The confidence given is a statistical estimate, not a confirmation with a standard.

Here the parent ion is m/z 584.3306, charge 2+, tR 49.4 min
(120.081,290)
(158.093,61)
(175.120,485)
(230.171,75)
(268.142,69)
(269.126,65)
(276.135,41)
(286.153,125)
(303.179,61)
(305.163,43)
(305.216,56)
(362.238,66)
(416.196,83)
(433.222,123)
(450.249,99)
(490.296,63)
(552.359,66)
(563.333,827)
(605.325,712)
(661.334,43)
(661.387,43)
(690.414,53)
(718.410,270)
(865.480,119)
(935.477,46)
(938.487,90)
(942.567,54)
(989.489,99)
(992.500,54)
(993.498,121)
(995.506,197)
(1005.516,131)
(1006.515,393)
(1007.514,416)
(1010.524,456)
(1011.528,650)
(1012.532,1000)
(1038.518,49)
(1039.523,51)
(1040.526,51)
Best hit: (+304.21)-GQDIFQR (near certain)
PTMs: a TMTpro tag on the N-terminus | Molecular formula: C45[13C]7H83N13[15N]2O15 | Monoisotopic mass: 1166.6369 Da | Share of listed intensity explained: 45% | Bond coverage: 6 of 6 | From protein: DnaJ heat shock protein family (Hsp40) member C13 (Dnajc13, D4AFX7) | Protein's organism: Mus musculus | Residues whose order the peaks leave open: none
Peak labels: immonium F 120.081 | y1-NH3 158.093 | y1 175.120 | internal-FQ 276.135 | y2-NH3 286.153 | y2 303.179 | cleaved tag 305.216 | b1 362.238 | y3-NH3 433.222 | y3 450.249 | b2 490.296 | y4 563.333 | b3 605.325 | y5-NH3 661.334 | a4 690.414 | b4 718.410 | b5 865.480

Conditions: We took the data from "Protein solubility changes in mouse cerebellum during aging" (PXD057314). Sampled organism(s): Mus musculus. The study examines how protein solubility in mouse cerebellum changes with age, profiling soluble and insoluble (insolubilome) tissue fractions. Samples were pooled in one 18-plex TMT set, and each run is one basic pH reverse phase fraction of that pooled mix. Experimental condition: run type: fraction series; material: cerebellum; fraction: 64. The enzyme used for digestion was trypsin. Acquired on Orbitrap Exploris 480 with HCD.